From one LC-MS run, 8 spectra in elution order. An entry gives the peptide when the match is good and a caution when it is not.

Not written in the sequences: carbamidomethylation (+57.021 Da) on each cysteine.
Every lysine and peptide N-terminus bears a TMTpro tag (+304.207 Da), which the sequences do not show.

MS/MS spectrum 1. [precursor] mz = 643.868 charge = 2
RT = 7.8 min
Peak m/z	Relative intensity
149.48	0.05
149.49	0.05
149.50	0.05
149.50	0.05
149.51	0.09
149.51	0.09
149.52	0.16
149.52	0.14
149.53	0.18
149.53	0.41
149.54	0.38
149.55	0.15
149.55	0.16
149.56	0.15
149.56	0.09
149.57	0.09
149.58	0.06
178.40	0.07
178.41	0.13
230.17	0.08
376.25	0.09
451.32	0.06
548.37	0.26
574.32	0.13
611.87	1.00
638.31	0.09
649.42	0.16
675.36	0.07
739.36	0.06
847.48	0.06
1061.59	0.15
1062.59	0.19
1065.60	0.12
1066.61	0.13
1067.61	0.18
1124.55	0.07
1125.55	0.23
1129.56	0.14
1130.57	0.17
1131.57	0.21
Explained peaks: no ion series assigned
Assignment: none found
Observed mass: 1285.721 Da

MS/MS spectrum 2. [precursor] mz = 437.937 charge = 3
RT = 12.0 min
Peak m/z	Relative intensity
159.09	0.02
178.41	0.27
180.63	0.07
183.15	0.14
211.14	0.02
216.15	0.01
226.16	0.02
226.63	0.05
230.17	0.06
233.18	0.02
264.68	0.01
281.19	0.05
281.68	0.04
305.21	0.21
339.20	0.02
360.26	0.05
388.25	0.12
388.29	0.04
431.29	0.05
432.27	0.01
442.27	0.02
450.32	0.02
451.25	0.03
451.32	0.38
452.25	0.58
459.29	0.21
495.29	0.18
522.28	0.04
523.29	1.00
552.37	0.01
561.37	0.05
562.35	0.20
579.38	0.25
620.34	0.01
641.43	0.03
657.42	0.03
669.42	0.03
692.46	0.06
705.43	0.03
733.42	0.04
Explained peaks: {"int. PI-CO": 183.15, "int. PI": 211.14, "y1 2+": 226.16, "y3-NH3 2+": 281.68, "tag ion": 305.21, "int. PIGA": 339.20, "y1": 451.32, "b2-CH4SO": 459.29, "a2": 495.29, "b2": 523.29, "y3-H2O": 561.37, "y3-NH3": 562.35, "y3": 579.38, "b3": 620.34, "b4-CH4SO": 669.42, "y4": 692.46, "a4": 705.43, "b4": 733.42}
Assignment: AM[Oxidation]PIGAK
How sure: possible, 45%
Observed mass: 1310.789 Da

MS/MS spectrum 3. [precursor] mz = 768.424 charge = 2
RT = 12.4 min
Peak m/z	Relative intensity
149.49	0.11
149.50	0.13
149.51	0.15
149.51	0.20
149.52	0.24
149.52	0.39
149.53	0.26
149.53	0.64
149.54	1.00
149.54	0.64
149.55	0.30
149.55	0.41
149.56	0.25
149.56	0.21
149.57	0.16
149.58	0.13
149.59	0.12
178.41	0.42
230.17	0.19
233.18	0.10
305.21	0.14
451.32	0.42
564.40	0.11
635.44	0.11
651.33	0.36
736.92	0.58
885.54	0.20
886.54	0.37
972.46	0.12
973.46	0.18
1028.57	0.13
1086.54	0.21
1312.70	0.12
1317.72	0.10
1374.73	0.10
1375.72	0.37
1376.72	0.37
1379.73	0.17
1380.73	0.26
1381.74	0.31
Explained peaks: {"tag ion": 305.21, "y1": 451.32}
Assignment: GM[Oxidation]PGFSTSK
How sure: unlikely, 25%
Observed mass: 1534.833 Da

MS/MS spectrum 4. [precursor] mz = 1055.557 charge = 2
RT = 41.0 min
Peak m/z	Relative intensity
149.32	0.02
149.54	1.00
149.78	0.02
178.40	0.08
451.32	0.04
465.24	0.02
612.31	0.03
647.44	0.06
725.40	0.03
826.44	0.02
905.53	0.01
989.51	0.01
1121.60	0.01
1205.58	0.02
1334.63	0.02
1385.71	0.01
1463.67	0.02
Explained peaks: no ion series assigned
Assignment: no confident match
Observed mass: 2109.099 Da

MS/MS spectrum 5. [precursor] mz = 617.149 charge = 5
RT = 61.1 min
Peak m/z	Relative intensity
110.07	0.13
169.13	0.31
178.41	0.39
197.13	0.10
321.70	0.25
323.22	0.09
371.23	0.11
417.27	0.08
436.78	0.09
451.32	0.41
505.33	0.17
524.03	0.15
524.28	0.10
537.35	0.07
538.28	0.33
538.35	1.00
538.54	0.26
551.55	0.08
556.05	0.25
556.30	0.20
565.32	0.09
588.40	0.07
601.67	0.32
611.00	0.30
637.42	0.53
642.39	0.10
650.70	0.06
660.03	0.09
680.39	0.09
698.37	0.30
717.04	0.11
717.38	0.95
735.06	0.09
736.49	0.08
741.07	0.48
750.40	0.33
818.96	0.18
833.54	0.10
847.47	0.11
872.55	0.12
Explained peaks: no ion series assigned
Assignment: no confident match
Observed mass: 3080.709 Da

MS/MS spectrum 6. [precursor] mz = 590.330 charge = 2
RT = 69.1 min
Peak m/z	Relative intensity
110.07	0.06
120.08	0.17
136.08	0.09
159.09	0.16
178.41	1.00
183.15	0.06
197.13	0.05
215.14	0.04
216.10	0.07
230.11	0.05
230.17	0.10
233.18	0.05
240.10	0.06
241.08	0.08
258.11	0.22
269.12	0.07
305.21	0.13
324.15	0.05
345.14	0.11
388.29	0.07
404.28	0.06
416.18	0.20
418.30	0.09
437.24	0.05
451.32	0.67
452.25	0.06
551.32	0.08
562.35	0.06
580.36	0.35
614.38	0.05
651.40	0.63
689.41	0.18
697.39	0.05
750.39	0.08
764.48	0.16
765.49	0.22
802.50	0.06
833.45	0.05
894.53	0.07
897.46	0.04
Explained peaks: no ion series assigned
Assignment: no peptide assigned
Observed mass: 1178.645 Da

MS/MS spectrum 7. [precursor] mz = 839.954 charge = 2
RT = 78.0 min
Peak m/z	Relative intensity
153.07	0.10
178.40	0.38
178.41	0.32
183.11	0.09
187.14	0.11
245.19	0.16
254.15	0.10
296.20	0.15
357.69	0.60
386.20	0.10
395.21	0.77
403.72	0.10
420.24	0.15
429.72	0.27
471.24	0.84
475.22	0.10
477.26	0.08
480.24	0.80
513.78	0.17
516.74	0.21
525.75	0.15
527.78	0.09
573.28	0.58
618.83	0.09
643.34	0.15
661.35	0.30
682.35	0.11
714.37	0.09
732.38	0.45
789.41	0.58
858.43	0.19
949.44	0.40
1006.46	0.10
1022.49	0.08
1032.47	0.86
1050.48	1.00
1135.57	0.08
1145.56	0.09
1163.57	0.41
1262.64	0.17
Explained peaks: no ion series assigned
Assignment: no peptide assigned
Observed mass: 1677.893 Da

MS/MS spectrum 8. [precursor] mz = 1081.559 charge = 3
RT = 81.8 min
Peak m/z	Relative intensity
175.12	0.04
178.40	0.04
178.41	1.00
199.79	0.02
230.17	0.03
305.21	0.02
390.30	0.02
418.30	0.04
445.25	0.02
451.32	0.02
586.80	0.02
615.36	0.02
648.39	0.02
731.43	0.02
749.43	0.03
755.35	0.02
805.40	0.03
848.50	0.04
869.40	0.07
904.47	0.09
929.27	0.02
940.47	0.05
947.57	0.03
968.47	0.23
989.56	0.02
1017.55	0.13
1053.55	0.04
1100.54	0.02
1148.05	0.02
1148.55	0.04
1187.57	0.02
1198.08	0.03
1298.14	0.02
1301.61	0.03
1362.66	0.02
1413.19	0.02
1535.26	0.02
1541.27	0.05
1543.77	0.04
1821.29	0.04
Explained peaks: no ion series assigned
Assignment: none found
Observed mass: 3241.655 Da

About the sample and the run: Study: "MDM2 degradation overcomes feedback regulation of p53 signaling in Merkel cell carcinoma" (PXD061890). Biological source: Homo sapiens. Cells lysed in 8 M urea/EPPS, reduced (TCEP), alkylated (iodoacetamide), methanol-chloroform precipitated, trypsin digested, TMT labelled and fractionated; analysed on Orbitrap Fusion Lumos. Proteins were digested with trypsin. Which instrument and fragmentation? Orbitrap Fusion Lumos and HCD.